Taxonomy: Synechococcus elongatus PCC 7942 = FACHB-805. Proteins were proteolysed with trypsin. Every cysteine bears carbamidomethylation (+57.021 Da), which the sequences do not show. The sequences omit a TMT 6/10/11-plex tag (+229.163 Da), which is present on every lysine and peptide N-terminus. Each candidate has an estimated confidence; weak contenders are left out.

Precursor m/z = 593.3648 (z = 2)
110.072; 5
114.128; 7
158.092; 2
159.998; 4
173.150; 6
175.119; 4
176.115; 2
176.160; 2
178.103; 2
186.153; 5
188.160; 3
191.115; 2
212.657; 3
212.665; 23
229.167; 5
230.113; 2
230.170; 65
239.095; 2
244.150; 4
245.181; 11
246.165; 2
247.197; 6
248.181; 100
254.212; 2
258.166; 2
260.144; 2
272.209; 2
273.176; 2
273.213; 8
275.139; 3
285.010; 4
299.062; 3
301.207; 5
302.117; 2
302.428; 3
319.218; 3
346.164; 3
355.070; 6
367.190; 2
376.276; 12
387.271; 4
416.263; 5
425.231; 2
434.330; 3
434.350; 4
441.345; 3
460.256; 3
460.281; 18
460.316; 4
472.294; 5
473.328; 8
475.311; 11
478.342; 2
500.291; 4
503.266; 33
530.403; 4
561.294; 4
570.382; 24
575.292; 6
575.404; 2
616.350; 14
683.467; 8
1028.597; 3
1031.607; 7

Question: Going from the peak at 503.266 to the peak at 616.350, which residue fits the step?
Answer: The difference is 113.084, which corresponds to leucine or isoleucine (L/I), residue mass 113.084.

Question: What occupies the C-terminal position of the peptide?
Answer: Lysine (K)

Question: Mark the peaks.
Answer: y1 (376.276), y2 (473.328), y3 (570.382), y4 (683.467), b1 (301.207), b3 (503.266), b4 (616.350), a1 (273.213), cleaved tag (230.170)

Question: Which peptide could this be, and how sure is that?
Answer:
#1 ASDLPPK | 99%